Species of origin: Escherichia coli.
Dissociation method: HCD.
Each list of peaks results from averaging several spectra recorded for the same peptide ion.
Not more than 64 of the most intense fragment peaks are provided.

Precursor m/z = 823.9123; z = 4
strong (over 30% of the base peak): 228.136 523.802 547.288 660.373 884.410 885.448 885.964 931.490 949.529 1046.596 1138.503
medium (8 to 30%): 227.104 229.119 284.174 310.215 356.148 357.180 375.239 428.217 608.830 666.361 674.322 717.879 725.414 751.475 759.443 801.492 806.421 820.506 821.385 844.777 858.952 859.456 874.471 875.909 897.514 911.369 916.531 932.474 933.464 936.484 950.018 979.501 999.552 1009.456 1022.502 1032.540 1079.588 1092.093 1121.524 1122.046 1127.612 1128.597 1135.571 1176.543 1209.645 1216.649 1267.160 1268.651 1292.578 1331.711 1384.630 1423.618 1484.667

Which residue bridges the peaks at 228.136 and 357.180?
That is a gap of 129.044, so it matches glutamate (E) (residue mass 129.043).

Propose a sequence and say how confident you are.
#1 INEEFQDYAWVKPEDLVHYDLNVATRK 0.99

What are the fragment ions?
* 228.136 = b2
* 357.180 = b3
* 608.830 = y10²⁺
* 666.361 = y17³⁺
* 801.492 = y7
* 806.421 = y20³⁺
* 844.777 = y21³⁺
* 916.531 = y8
* 936.484 = y23³⁺
* 949.529 = y16²⁺
* 950.018 = y16²⁺ M+1
* 979.501 = y24³⁺
* 1022.502 = y25³⁺
* 1079.588 = y9
* 1092.093 = y18²⁺
* 1127.612 = y19²⁺
* 1216.649 = y10

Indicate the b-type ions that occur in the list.
b2 and b3.

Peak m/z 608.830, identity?
That peak, m/z 608.830, is y10²⁺: the last 10 residues (HYDLNVATRK), charge 2+.

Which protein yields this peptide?
Nucleoside triphosphatase NudI (nudI, P52006), residues 107 to 133.

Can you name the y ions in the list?
y7, y8, y9, y10, y16, y17, y18, y19, y20, y21, y23, y24 and y25.